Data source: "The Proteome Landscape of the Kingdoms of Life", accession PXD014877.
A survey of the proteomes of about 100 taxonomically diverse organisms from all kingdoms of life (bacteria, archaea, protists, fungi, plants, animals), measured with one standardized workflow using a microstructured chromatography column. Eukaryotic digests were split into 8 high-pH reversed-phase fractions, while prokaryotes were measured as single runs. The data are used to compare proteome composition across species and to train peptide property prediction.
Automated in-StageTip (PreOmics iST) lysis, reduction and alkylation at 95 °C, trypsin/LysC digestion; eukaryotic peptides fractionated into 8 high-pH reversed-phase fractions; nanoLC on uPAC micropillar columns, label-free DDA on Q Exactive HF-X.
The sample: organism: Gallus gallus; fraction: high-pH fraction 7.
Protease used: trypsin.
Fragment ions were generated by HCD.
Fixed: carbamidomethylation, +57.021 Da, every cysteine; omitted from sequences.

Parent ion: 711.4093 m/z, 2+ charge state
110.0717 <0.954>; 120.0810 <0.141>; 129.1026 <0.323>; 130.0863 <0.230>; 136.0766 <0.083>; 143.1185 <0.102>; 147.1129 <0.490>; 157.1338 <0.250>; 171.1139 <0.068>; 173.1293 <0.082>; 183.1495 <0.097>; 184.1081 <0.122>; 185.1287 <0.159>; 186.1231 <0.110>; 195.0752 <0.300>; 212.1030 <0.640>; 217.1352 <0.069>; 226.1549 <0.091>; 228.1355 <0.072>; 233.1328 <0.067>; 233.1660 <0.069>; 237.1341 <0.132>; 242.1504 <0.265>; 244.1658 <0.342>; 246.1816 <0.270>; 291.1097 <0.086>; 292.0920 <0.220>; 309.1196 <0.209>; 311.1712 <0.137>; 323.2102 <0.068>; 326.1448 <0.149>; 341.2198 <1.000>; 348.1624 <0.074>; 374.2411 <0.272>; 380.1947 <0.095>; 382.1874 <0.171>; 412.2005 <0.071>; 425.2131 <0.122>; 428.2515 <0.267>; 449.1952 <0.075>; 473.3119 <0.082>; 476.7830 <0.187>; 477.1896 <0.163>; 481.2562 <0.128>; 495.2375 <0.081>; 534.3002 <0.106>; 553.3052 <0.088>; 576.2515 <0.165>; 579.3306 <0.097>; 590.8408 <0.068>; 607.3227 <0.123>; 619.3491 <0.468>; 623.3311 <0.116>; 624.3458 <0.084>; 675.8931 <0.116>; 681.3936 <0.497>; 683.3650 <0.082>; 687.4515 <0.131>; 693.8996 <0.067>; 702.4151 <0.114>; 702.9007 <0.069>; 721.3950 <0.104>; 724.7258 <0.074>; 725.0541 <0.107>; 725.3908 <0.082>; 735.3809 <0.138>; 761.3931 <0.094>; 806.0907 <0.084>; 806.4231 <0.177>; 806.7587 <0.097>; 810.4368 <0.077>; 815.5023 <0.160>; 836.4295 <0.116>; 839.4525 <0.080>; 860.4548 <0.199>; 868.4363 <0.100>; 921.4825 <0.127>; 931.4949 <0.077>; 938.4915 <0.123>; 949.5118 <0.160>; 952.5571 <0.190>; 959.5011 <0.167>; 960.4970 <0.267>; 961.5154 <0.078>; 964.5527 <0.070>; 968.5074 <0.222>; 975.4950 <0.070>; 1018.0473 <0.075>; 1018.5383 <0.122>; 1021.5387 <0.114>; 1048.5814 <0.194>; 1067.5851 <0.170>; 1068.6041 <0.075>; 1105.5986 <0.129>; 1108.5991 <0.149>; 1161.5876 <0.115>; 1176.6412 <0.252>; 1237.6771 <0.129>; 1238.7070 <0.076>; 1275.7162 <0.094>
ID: ALGLDHQTLVGAVK
P(correct): 0.99
Also possible: none
Modifications: none
Elemental formula: C63H108N18O19
Theoretical neutral mass: 1420.8038 Da
Mass error: +0.2 ppm
Explained intensity: 45%
Cleavages seen: 13 of 13
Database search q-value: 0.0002
Neutral mass: 1420.804 Da
Termini: one end was not made by the enzyme
Order taken from the database: none
Fragment annotation:
- y1, 147.1129
- y2, 246.1816
- y4, 374.2411
- y5, 473.3119
- y8, 815.5023
- y9, 952.5571
- y9 2+, 476.7830
- y10, 1067.5851
- y10 2+, 534.3002
- y11 2+, 590.8408
- y12 2+, 619.3491
- y13 2+, 675.8931
- b2, 185.1287
- b3, 242.1504
- b6, 607.3227
- b7, 735.3809
- b8, 836.4295
- b9, 949.5118
- b10, 1048.5814
- b11, 1105.5986
- b11 2+, 553.3052
- b12, 1176.6412
- b13, 1275.7162
- y1-H2O, 129.1026
- y1-NH3, 130.0863
- b9-H2O, 931.4949
- a2, 157.1338
- a6, 579.3306
- precursor-NH3 2+, 702.9007
- VGA internal, 228.1355
- LVGA internal, 341.2198
- Imm-H, 110.0717